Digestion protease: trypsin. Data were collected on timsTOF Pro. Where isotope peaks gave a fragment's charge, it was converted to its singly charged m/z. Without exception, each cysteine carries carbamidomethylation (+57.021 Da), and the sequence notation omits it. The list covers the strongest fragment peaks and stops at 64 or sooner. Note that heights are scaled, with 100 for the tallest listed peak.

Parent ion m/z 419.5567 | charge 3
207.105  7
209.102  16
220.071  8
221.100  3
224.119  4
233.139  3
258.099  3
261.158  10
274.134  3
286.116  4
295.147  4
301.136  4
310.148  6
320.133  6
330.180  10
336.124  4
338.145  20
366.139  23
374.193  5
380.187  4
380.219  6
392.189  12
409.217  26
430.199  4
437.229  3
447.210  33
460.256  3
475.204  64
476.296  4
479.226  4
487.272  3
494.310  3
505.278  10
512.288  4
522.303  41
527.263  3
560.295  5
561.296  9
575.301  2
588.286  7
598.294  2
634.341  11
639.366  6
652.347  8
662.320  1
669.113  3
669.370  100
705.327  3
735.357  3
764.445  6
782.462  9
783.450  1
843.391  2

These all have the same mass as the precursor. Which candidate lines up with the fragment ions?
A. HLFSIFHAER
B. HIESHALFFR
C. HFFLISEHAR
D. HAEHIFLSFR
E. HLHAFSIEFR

D; HAEHIFLSFR. Matched b and y ion counts: 1 for A, 2 for B, 1 for C, 11 for D and 1 for E.

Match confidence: very high, 99%
Annotation:
209.10	b2
261.16	internal IF
310.15	a3
320.13	b3-18
338.15	b3
392.19	y3-17
409.22	y3
447.21	a4
460.26	y7^2+
475.20	b4
505.28	y4-17
522.30	y4
527.26	internal EHIF
560.30	y9^2+
588.29	b5
652.35	y5-17
669.37	y5
735.36	b6
764.45	y6-18
782.46	y6